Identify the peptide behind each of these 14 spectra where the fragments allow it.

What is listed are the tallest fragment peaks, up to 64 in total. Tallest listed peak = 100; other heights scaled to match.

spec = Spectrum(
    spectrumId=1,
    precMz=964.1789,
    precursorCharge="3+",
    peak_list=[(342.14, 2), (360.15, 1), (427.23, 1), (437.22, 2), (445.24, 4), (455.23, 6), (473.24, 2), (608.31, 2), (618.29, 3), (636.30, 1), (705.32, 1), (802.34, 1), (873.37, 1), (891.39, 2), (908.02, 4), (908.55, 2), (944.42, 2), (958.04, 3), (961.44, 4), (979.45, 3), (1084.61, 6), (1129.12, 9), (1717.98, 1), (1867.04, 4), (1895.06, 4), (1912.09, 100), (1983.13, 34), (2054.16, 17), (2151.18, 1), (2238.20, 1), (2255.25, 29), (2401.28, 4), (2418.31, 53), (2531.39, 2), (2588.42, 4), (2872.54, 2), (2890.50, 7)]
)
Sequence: GSGTGIYSNAAPPPVTYQGNLYR(me2)PLLR
Posterior probability: 0.30
Peak assignments: 1717.98 y14, 908.02 y15++ +P, 1912.09 y16 +P, 1983.13 y17 +A, 2054.16 y18 +A, 1084.61 y19++ +N, 2255.25 y20 +S, 2418.31 y21 +Y, 2531.39 y22 +I, 2588.42 y23 +G, 360.15 b5, 473.24 b6 +I, 636.30 b7 +Y, 979.45 b11, 1895.06 y16-NH3, 2151.18 y19-NH3, 2238.20 y20-NH3, 2401.28 y21-NH3, 342.14 b5-H2O, 455.23 b6-H2O, 618.29 b7-H2O, 705.32 b8-H2O, 891.39 b10-NH3, 961.44 b11-H2O, 445.24 a6, 608.31 a7

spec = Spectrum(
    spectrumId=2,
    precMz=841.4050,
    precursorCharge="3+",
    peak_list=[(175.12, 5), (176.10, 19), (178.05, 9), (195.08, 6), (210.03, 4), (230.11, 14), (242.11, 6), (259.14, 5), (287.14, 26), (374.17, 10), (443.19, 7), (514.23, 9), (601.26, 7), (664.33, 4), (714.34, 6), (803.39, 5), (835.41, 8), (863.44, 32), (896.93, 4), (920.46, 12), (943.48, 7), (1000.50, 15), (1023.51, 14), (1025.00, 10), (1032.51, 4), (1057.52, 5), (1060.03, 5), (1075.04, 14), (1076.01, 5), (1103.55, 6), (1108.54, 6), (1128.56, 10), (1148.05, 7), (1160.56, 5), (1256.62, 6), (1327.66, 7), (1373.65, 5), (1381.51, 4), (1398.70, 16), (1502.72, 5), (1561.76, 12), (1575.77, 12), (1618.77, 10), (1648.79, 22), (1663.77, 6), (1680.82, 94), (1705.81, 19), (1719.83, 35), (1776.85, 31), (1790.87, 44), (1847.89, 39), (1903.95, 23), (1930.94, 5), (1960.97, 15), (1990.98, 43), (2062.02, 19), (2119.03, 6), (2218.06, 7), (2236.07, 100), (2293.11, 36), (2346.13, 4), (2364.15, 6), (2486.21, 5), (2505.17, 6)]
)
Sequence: (cam)-TQSSASLAASYAAQQHPQAAASYR
Posterior probability: 0.30
Peak assignments: 175.12 y1 +R, 863.44 y8, 1000.50 y9 +H, 1128.56 y10 +Q, 1256.62 y11 +Q, 1327.66 y12 +A, 664.33 y12++, 1398.70 y13 +A, 1561.76 y14 +Y, 1648.79 y15 +S, 1719.83 y16 +A, 1790.87 y17 +A, 1903.95 y18 +L, 1990.98 y19 +S, 2062.02 y20 +A, 1075.04 y21++ +S, 2364.15 y23 +QS, 287.14 b2 +(cam)-TQ, 374.17 b3 +S, 803.39 b8, 943.48 y18-H2O++, 2218.06 y22-H2O, 2346.13 y23-H2O, 443.19 b4-H2O, 514.23 b5-H2O, 601.26 b6-H2O, 714.34 b7-H2O, 259.14 a2, 835.41 precursor-H2O+++, 230.11 int. AAS

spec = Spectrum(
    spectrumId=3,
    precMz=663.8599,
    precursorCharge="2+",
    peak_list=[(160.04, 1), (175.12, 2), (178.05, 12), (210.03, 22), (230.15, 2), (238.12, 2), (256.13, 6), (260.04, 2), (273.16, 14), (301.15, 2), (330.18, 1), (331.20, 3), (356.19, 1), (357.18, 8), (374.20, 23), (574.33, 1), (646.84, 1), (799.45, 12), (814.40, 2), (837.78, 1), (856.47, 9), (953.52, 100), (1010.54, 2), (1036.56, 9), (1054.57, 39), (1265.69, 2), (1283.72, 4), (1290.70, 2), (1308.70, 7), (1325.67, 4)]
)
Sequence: TK(carb)TPGPGAQSALR
Posterior probability: 0.70
Other possibilities: (carb)-TKTPGPGAQSALR 0.15
Too few site-determining ions to place the modification firmly.
Taxon: Homo sapiens
Peak assignments under the best match: 175.12 y1 +R, 574.33 y5, 799.45 y8 +PGA, 856.47 y9 +G, 953.52 y10 +P, 1054.57 y11 +T, 273.16 b2 +TK(carb), 374.20 b3 +T, 1036.56 y11-H2O, 256.13 b2-NH3, 356.19 b3-H2O, 357.18 b3-NH3

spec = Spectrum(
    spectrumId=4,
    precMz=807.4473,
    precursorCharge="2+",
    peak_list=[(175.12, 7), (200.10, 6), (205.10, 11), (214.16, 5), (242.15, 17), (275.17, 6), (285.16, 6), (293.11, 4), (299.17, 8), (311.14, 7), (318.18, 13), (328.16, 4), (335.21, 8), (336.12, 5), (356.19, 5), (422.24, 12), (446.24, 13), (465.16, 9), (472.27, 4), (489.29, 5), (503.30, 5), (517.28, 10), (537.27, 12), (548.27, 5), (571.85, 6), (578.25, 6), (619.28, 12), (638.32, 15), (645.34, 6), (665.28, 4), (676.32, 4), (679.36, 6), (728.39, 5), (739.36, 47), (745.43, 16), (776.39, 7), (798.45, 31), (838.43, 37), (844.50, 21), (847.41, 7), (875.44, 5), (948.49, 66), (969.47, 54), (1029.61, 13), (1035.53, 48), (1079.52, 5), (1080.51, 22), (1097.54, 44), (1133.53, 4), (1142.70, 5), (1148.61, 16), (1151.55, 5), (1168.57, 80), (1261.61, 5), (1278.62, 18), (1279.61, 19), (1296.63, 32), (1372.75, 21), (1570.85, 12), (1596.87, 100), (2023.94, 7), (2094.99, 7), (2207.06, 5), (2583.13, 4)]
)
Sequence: QLDDLK(cam)VELSQLR
Posterior probability: 0.40
Peak assignments: 175.12 y1 +R, 503.30 y4 +SQL, 745.43 y6 +EL, 844.50 y7 +V, 1029.61 y8 +K(cam), 1142.70 y9 +L, 571.85 y9++, 1372.75 y11 +DD, 242.15 b2 +QL, 728.39 y6-NH3, 214.16 a2, 798.45 precursor-H2O++

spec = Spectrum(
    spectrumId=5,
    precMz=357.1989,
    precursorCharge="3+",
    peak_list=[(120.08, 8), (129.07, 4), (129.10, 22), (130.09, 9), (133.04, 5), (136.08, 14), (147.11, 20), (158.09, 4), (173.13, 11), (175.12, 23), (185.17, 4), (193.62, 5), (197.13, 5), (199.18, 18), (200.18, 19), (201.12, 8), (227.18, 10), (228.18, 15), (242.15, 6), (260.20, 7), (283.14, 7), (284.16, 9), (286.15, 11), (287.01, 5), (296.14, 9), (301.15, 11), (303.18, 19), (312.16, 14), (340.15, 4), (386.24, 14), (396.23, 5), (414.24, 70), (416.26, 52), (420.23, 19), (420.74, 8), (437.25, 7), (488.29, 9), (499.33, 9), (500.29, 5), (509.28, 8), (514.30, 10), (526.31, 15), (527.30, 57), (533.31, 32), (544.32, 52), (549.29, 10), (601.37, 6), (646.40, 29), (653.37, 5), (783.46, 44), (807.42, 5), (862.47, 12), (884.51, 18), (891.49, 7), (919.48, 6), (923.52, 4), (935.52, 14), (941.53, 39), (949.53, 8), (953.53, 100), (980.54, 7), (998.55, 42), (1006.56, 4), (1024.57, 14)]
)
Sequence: AGTH(cam)ILC(cam)IK
Posterior probability: 0.60
Other possibilities: (cam)-AGTHILC(cam)IK 0.10
Too few site-determining ions to place the modification firmly.
Peak assignments under the best match: 147.11 y1 +K, 260.20 y2 +I, 420.23 y3 +C(cam), 533.31 y4 +L, 646.40 y5 +I, 420.74 y6++ +H(cam), 941.53 y7 +T, 998.55 y8 +G, 129.07 b2 +AG, 129.10 y1-H2O, 130.09 y1-NH3, 923.52 y7-H2O, 980.54 y8-H2O, 133.04 immonium C(cam)

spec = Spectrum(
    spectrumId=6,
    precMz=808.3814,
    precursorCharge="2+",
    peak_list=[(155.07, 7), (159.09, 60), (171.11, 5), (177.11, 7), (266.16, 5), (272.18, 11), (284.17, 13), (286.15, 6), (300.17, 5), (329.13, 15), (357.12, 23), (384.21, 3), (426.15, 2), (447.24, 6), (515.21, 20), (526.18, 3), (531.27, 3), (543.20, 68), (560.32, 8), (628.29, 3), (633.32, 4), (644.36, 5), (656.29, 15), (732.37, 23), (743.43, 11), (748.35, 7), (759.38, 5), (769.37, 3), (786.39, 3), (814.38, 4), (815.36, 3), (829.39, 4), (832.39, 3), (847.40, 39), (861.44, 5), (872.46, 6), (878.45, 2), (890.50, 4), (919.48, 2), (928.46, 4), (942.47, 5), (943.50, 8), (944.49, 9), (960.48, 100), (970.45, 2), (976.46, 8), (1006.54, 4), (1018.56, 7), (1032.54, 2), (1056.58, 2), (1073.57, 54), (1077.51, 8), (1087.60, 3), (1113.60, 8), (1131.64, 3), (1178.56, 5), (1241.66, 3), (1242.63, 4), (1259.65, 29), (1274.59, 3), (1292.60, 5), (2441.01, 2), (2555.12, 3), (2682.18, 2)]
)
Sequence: C(cam)N(-nh3)VWILDGDLYHK
Posterior probability: 0.75
Peak assignments: 284.17 y2 +HK, 447.24 y3 +Y, 560.32 y4 +L, 732.37 y6 +GD, 847.40 y7 +D, 960.48 y8 +L, 1073.57 y9 +I, 1259.65 y10 +W, 357.12 b3 +C(cam)N(-nh3)V, 543.20 b4 +W, 656.29 b5 +I, 769.37 b6 +L, 266.16 y2-H2O, 829.39 y7-H2O, 942.47 y8-H2O, 1242.63 y10-NH3, 526.18 b4-NH3, 329.13 a3, 515.21 a4, 628.29 a5, 272.18 int. WI-CO, 300.17 int. WI, 159.09 immonium W

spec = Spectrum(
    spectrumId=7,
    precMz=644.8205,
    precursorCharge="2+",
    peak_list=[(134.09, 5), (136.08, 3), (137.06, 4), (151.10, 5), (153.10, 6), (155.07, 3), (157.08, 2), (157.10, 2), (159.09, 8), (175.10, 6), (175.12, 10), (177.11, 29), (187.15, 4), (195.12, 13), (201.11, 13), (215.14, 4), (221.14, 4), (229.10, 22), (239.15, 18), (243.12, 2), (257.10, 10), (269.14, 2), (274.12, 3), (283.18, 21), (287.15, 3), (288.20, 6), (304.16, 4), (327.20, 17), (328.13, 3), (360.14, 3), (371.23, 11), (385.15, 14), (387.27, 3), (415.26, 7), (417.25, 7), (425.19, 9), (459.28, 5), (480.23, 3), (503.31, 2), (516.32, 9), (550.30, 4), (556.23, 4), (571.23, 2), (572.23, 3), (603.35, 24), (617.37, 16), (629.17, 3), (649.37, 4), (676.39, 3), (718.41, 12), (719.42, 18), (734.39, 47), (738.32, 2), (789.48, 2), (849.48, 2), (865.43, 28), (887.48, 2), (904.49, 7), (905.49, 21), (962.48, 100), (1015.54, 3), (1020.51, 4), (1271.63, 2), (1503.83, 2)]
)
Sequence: C(pyrocam)LQWTTVIER
Posterior probability: 0.75
Peak assignments: 175.12 y1 +R, 304.16 y2 +E, 417.25 y3 +I, 516.32 y4 +V, 617.37 y5 +T, 718.41 y6 +T, 904.49 y7 +W, 257.10 b2 +C(pyrocam)L, 385.15 b3 +Q, 571.23 b4 +W, 229.10 a2, 159.09 immonium W

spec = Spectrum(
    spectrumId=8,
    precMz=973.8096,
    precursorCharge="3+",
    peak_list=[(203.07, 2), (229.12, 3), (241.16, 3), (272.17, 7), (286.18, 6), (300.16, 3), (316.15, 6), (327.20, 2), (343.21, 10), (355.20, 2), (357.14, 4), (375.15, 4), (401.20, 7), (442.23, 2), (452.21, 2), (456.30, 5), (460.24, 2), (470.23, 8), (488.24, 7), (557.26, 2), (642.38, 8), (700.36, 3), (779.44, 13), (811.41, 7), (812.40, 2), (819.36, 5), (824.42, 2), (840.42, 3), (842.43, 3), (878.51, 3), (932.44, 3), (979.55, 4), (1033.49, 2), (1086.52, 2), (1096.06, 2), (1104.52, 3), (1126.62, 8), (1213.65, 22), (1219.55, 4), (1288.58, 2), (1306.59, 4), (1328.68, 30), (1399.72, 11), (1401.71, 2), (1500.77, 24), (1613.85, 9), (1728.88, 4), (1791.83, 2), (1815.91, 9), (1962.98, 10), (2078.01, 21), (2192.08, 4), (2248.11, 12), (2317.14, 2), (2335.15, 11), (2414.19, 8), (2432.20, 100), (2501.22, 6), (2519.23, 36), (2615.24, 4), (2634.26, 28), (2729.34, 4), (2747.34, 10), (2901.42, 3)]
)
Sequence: TGLDSPTGIDFSDITAN(deam)SFTVHWIAPR
Posterior probability: 0.99
Formula: C131H195N33O43 | Calculated mass: 2918.4087 Da | Taxon: Homo sapiens
Peak assignments: 272.17 y2 +PR, 343.21 y3 +A, 456.30 y4 +I, 642.38 y5 +W, 779.44 y6 +H, 878.51 y7 +V, 979.55 y8 +T, 1126.62 y9 +F, 1213.65 y10 +S, 1328.68 y11 +N(deam), 1399.72 y12 +A, 700.36 y12++, 1500.77 y13 +T, 1613.85 y14 +I, 1728.88 y15 +D, 1815.91 y16 +S, 1962.98 y17 +F, 2078.01 y18 +D, 1096.06 y19++ +I, 2248.11 y20 +G, 842.43 b9, 1104.52 b11 +DF, 1306.59 b13 +SD, 824.42 b9-H2O, 1086.52 b11-H2O, 1288.58 b13-H2O, 203.07 int. DS, 229.12 int. LD, 286.18 int. ITA, 316.15 int. LDS, 375.15 int. TAN(deam)S, 401.20 int. DITA

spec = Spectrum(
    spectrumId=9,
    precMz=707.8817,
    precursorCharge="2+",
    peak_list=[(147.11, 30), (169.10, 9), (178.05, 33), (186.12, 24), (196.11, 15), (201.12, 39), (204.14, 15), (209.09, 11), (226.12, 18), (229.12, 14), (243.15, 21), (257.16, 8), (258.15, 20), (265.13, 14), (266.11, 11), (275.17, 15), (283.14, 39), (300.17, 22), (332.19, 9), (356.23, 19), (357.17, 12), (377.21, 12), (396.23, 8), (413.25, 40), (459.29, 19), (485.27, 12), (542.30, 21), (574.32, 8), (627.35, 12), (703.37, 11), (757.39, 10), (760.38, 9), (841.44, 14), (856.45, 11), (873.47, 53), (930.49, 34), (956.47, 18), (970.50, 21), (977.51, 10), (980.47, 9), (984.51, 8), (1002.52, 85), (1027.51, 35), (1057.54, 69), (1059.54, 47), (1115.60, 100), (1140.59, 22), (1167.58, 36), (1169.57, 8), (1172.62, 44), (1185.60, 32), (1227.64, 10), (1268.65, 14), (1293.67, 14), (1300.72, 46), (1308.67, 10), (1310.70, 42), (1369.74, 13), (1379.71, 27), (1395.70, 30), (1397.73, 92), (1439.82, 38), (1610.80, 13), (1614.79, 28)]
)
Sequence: not identified

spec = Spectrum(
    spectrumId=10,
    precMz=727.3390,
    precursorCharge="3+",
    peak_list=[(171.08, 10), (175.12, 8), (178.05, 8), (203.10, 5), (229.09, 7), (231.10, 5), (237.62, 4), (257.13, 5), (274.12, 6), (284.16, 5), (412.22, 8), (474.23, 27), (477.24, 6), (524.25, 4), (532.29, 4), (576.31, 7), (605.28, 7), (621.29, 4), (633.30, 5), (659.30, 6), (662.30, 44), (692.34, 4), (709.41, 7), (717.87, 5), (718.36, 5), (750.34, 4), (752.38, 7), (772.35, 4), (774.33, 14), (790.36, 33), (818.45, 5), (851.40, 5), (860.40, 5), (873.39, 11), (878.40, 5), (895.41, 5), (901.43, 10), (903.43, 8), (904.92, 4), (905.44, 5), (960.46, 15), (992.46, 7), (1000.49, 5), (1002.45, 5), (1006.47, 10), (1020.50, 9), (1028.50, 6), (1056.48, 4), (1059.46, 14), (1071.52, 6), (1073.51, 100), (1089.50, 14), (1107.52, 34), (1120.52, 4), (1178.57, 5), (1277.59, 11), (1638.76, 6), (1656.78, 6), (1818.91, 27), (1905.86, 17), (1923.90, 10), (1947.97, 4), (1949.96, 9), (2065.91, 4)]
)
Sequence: GAAGPP(ox)GP(ox)P(ox)GAAGTP(ox)GLQGMP(ox)GER
Posterior probability: 0.65
Peak assignments: 175.12 y1 +R, 474.23 y4 +P(ox)GE, 237.62 y4++, 605.28 y5 +M, 662.30 y6 +G, 790.36 y7 +Q, 903.43 y8 +L, 960.46 y9 +G, 1073.51 y10 +P(ox), 1656.78 y17, 1923.90 y20 +PP(ox)G, 257.13 b4, 524.25 b7 +PP(ox)G, 750.34 b9 +P(ox)P(ox), 878.40 b11 +GA, 1006.47 b13 +AG, 1107.52 b14 +T, 1277.59 b16 +P(ox)G, 772.35 y7-H2O, 1056.48 y10-NH3, 1638.76 y17-H2O, 904.92 y19-H2O++, 860.40 b11-H2O, 1089.50 b14-H2O, 171.08 int. P(ox)G, 284.16 int. P(ox)GL, 412.22 int. P(ox)GLQ

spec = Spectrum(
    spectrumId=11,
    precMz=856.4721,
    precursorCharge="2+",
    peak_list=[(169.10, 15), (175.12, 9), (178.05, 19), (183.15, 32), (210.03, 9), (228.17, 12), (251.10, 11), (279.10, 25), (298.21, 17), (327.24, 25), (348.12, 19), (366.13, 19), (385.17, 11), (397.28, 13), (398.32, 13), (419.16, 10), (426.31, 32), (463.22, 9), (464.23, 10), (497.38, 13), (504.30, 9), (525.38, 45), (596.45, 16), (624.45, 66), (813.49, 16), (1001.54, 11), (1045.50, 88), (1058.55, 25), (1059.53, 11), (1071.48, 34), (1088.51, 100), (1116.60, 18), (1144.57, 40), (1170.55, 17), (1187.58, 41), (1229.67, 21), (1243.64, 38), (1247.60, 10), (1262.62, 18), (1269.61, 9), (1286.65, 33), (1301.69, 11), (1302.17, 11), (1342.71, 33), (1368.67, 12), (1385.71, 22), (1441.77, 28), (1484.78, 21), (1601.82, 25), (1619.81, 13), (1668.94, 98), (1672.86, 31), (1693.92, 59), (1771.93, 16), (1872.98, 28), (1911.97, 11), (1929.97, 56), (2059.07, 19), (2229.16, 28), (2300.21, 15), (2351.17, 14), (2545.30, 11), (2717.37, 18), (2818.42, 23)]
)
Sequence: KVVVVVPNEEDWK(carb)K
Posterior probability: 0.30
Other possibilities: KVVVVVPNEEDWKK(carb) 0.10
Too few site-determining ions to place the modification firmly.
Peak assignments under the best match: 504.30 y3 +WK(carb)K, 1088.51 y8, 1187.58 y9 +V, 1286.65 y10 +V, 1385.71 y11 +V, 1484.78 y12 +V, 228.17 b2 +KV, 327.24 b3 +V, 426.31 b4 +V, 525.38 b5 +V, 624.45 b6 +V, 1071.48 y8-NH3, 1170.55 y9-NH3, 1269.61 y10-NH3, 1368.67 y11-NH3, 398.32 a4, 497.38 a5, 596.45 a6, 298.21 int. VVV, 397.28 int. VVVV

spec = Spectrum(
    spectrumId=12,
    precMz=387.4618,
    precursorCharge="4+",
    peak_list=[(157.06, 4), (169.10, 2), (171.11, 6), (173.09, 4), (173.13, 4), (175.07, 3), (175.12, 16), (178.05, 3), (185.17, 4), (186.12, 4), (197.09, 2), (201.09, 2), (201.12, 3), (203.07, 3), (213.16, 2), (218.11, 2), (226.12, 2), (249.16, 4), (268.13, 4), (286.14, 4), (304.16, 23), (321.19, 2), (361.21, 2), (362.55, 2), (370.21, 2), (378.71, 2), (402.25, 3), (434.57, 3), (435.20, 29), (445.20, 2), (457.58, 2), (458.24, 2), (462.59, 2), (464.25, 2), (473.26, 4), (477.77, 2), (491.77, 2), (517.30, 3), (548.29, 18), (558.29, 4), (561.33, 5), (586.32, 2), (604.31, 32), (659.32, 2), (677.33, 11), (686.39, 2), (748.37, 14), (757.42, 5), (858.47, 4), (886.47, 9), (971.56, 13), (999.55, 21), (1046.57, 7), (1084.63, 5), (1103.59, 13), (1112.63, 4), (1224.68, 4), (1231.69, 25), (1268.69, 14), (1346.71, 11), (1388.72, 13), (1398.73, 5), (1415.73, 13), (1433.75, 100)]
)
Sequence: (cam)-LSDKGLKAELMER
Posterior probability: 0.35
Other possibilities: LSDK(cam)GLKAELMER 0.30; LSD(cam)KGLKAELMER 0.05
Too few site-determining ions to place the modification firmly.
Peak assignments under the best match: 175.12 y1 +R, 304.16 y2 +E, 435.20 y3 +M, 218.11 y3++, 548.29 y4 +L, 677.33 y5 +E, 748.37 y6 +A, 1046.57 y9 +GLK, 171.11 b1 +(cam)-L, 558.29 b5, 999.55 b9, 1112.63 b10 +L, 458.24 b12+++ +ME, 659.32 y5-H2O, 491.77 b9-NH3++, 971.56 a9

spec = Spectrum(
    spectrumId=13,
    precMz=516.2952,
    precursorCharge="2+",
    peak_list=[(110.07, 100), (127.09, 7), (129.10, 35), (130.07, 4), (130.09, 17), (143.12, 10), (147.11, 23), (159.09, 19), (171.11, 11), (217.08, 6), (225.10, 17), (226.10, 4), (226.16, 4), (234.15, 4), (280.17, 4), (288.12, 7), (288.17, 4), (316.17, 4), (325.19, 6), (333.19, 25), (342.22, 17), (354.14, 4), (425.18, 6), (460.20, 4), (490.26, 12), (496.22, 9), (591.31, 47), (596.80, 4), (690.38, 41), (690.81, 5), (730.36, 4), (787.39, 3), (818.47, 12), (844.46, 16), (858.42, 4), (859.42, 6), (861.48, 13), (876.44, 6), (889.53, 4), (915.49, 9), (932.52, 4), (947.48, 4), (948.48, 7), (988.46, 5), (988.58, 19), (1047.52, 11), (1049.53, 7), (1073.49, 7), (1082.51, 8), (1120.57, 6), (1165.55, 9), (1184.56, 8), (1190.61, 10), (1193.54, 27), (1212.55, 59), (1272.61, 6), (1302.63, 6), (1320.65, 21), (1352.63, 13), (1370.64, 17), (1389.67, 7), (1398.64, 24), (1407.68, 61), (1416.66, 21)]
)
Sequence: VAK(carb)VTGGAASK
Posterior probability: 0.90
Formula: C43H78N14O15 | Calculated mass: 1030.5771 Da | Taxon: Homo sapiens
Peak assignments: 147.11 y1 +K, 234.15 y2 +S, 490.26 y6, 591.31 y7 +T, 690.38 y8 +V, 861.48 y9 +K(carb), 932.52 y10 +A, 171.11 b2 +VA, 342.22 b3 +K(carb), 129.10 y1-H2O, 130.09 y1-NH3, 844.46 y9-NH3, 915.49 y10-NH3, 325.19 b3-NH3, 143.12 a2

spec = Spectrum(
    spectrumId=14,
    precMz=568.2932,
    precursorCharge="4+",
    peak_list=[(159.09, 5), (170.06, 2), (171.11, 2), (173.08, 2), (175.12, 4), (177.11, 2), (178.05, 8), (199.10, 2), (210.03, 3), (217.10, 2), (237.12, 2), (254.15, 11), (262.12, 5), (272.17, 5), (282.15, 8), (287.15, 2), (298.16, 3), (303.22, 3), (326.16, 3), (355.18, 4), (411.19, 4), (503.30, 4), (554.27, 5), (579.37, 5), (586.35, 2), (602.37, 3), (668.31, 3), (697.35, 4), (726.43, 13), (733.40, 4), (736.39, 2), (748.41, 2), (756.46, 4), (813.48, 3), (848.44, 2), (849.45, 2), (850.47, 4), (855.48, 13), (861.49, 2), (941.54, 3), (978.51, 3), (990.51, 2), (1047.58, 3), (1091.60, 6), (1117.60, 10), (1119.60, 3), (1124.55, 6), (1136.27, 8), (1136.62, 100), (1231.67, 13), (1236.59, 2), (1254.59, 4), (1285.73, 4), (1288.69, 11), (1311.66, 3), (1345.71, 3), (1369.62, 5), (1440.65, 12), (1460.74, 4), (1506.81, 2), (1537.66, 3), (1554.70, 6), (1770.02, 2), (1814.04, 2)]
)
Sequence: (cam)-WKPPMIDNPSYQGIWKPR
Posterior probability: 0.40
Other possibilities: WK(cam)PPMIDNPSYQGIWKPR 0.25; WKPPM(cam)IDNPSYQGIWKPR 0.05
Too few site-determining ions to place the modification firmly.
Peak assignments under the best match: 175.12 y1 +R, 272.17 y2 +P, 586.35 y4 +WK, 756.46 y6 +GI, 1047.58 y8 +YQ, 1231.67 y10 +PS, 1345.71 y11 +N, 1460.74 y12 +D, 697.35 b5, 355.18 b2-NH3, 159.09 immonium W

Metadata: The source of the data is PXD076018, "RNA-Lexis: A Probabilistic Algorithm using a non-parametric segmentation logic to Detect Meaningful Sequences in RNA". Biological source: Homo sapiens. Digestion enzyme: trypsin. Instrument for these spectra: Orbitrap Exploris 480. Note that fragments of known charge are reported as if singly charged.